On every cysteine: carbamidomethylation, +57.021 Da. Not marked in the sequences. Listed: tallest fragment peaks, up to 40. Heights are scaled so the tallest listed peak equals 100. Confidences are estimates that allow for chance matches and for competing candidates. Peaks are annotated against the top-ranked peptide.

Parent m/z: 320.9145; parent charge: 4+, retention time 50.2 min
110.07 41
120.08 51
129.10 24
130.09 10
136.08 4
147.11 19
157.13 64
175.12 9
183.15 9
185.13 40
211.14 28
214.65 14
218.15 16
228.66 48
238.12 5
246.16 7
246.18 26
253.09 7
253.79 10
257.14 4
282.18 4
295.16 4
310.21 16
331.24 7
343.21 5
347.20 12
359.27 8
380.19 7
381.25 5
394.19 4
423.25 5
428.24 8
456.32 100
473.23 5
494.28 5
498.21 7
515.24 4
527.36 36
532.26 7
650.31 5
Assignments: {"y1": 175.12, "y2": 246.16, "y3": 347.20, "y4": 494.28, "b2": 253.09, "b5": 650.31, "b6^2": 394.19, "immonium H": 110.07, "immonium F": 120.08}
Candidates:
1) HDLHFHFTAR, very high
Modifications: none
Error: +6.1 ppm
Share of listed intensity explained: 20%
Backbone bonds with an ion: 6 of 9
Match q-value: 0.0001
Protein: Contactin-associated protein 1 (CNTNAP1, P78357)
Position in protein: 135-144
Species: Homo sapiens

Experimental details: This one is from Homo sapiens. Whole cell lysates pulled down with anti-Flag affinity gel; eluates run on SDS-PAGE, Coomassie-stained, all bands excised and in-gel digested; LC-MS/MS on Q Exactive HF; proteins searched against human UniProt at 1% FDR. The peptides result from digestion with trypsin. Fragmentation by HCD; spectra measured on Q Exactive HF.